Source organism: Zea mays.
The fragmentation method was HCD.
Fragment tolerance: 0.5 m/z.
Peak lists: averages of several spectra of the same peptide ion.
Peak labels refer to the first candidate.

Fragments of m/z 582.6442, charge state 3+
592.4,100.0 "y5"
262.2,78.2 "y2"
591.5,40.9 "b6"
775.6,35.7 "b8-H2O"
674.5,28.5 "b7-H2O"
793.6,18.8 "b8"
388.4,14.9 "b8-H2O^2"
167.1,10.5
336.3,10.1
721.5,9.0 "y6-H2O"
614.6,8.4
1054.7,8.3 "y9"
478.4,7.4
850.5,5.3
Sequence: AHLGIVTTLTFSQDSR
Match confidence: probable
Formula: C76H124N22O25
Monoisotopic mass: 1744.9108 Da
Share of listed intensity explained: 89%
Residues the ladder does not order: A1-V6, L9-F11, S12-D14, S15-R16